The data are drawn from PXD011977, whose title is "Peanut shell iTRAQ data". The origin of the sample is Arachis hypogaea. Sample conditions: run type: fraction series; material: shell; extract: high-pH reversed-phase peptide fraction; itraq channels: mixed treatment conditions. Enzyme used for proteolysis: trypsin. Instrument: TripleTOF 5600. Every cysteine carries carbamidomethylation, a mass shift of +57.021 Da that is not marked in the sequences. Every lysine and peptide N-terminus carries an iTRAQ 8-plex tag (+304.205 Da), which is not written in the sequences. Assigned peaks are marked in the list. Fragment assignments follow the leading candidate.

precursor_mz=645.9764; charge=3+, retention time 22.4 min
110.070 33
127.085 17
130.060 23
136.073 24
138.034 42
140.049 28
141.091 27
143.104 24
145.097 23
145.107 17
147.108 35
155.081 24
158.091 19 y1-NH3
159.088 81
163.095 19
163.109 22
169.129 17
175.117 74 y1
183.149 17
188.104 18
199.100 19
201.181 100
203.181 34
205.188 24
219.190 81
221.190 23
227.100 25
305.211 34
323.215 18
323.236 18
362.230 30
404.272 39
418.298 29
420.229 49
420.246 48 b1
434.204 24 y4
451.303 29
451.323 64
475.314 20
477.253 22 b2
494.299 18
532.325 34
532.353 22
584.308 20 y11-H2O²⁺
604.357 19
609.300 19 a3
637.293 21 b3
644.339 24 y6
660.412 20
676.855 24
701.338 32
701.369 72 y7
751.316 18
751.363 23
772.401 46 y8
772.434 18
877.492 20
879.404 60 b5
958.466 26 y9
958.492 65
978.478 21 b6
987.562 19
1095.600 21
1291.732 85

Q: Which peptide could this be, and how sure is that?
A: DGCNQVWAGPLSGDR
ID confidence: confident, 99%

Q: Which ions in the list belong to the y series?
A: y1, y4, y6, y7, y8 and y9.